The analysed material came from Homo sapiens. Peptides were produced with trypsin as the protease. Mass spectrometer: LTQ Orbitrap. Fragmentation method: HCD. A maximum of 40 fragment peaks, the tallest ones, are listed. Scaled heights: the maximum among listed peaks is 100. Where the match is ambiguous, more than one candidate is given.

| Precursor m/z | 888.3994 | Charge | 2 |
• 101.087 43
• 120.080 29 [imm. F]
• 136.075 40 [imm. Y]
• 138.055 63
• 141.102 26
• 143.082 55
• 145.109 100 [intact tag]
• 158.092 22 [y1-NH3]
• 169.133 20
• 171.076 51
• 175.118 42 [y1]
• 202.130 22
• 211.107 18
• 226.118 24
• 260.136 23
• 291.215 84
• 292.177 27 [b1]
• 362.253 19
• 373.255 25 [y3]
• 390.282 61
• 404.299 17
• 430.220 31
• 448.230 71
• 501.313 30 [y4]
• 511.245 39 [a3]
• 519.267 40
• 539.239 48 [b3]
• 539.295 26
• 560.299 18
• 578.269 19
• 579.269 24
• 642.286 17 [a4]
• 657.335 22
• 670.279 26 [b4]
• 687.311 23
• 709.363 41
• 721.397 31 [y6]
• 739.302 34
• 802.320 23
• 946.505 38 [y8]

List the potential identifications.
(+144.10)-FSC(+57.02)MC(+57.02)PQGYQVVR - 90%